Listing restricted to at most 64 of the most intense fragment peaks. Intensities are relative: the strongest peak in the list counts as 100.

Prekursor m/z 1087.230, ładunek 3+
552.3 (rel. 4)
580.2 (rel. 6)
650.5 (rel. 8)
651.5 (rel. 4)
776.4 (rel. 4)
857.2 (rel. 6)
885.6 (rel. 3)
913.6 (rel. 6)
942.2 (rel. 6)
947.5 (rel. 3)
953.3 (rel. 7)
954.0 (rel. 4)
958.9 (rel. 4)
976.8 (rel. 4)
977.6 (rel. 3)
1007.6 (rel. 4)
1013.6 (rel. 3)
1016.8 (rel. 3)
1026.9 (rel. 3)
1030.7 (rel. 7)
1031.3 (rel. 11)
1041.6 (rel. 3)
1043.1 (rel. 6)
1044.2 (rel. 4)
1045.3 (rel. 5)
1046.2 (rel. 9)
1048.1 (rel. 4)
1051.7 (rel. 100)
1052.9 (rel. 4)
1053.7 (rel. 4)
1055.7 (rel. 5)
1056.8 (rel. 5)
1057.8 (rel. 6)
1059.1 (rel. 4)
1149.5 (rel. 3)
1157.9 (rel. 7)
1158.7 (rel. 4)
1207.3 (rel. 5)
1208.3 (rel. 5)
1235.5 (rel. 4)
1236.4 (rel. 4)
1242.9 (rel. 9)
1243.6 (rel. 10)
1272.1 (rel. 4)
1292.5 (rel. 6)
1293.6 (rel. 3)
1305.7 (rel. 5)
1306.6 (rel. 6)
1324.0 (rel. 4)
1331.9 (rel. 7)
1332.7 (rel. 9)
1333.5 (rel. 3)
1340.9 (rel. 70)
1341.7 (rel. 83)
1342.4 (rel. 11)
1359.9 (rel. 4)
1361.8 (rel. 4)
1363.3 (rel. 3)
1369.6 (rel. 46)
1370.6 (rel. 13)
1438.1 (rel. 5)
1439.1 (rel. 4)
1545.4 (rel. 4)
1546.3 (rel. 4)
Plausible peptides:
1. AVAGSH(+57.02)PVAVQC(+57.02)QEAQLVVTVHRDLFGTGR (confidence 0.30)
2. (+57.02)-AVAGSHPVAVQC(+57.02)QEAQLVVTVHRDLFGTGR (confidence 0.05)
The fragments leave the site open.
Neutral mass: 3258.668 Da
Fragment matches (best match): {"1051.7": "b(20)^2", "1340.9": "y(24)^2", "1242.9": "y(22)^2", "650.5": "y(6)", "1292.5": "y(23)^2", "1438.1": "y(25)^2", "1056.8": "b(11)-H2O", "1207.3": "y(21)^2", "651.5": "y(6) 13C"}

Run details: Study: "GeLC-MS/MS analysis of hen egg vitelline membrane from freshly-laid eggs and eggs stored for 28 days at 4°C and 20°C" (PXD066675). The sample originates from Gallus gallus. The sample: strain: Lohmann Tradition laying hens; material: egg vitelline membrane; time: 28 days storage; treatment: storage at 20 °C. Cleavage enzyme: trypsin. Tandem mass spectra were obtained on LTQ Orbitrap Velos. Low-resolution MS/MS; allow 0.5 m/z on fragment masses.